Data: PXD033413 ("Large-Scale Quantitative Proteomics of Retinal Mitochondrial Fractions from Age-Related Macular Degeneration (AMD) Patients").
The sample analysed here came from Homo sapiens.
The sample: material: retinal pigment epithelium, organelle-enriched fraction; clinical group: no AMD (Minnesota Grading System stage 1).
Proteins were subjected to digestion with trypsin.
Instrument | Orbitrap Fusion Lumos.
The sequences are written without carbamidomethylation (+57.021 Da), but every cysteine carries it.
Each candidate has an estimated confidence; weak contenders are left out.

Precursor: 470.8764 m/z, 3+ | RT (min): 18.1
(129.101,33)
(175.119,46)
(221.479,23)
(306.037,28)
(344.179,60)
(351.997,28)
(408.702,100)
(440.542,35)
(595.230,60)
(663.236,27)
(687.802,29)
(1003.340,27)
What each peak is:
175.119 y1
344.179 y6^2
408.702 y7^2
595.230 b4
Proposed sequence: CYRDEGSRPDR, 90%
PTMs: only the fixed ones; Molecular formula: C55H87N21O21S; Intensity explained: 54%; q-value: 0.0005; Protein match: Aspartate--tRNA ligase, mitochondrial (DARS2, Q6PI48); Residues: 264-274; Organism: Homo sapiens; Stretches of unproven order: C1-D4, G6-D10